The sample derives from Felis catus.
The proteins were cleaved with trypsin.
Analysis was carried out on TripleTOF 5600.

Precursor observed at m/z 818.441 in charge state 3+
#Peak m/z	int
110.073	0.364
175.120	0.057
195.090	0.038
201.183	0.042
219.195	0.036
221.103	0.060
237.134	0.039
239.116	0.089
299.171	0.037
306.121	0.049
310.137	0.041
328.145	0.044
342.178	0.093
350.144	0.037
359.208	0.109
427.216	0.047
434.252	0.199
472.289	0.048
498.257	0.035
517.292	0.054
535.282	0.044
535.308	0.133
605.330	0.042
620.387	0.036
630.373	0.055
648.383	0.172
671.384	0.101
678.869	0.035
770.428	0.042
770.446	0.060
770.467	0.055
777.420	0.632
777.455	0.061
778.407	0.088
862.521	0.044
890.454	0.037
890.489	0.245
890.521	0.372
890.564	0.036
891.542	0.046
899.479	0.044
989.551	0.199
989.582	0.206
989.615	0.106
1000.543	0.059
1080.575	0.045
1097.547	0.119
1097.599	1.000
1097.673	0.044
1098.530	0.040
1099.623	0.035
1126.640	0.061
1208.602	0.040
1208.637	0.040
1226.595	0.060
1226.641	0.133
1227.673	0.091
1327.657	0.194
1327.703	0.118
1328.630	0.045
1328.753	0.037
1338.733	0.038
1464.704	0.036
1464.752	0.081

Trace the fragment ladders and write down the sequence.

Precursor m/z = 818.441, charge = 3+, neutral mass = 2452.301 Da.

Reading from the C-terminal end, the y series starts at water plus a proton (19.018):
y1 175.120: +156.102 = R
y3 359.208: +184.088 = maybe P + S; order not shown
y4 472.289: +113.081 = L/I
y6 671.384: +199.095 = maybe A + Q; order not shown
y7 770.446: +99.062 = V
y8 899.479: +129.033 = E
y9 1000.543: +101.064 = T
y10 1097.599: +97.056 = P
y11 1226.641: +129.042 = E
y12 1327.703: +101.062 = T
y13 1464.752: +137.049 = H
Final y -> MH+: 988.56 = an unassigned stretch

Series: b; read from: N-terminus; start: a proton (1.007):
b1 434.252: +433.245 = E with the terminal +304.21
b2 535.308: +101.056 = T
b3 648.383: +113.075 = L/I
b4 777.420: +129.037 = E
b5 890.521: +113.101 = L/I
b6 989.582: +99.061 = V
b7 1126.640: +137.058 = H
b8 1227.673: +101.033 = T

Putting the steps together: (+304.21)-ETLELVHTEPTEV[199.095 Da]L[184.088 Da]R. This is not a full sequence. Read L as L or I.

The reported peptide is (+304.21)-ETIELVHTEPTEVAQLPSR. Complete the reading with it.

Gap 199.095 -> AQ (199.096)
Gap 184.088 -> PS (184.085)
The peptide's calculated mass is 2452.312 Da.

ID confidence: 99%
Fragment matches:
immonium H	110.073
y1	175.120
int(HT-H2O)	221.103
int(VH)	237.134
int(HT)	239.116
int(VAQ)	299.171
y3-NH3	342.178
y3	359.208
int(PTEV)	427.216
b1	434.252
y4	472.289
int(PTEVA)	498.257
b2-H2O	517.292
b2	535.308
a3	620.387
b3-H2O	630.373
b3	648.383
y6	671.384
b9 2+	678.869
y7	770.446
b4	777.420
a5	862.521
b5	890.521
y8	899.479
b6	989.582
y9	1000.543
y10-NH3	1080.575
y10	1097.599
b7	1126.640
y11-H2O	1208.637
y11	1226.641
b8	1227.673
y12	1327.703
b9-H2O	1338.733
y13	1464.752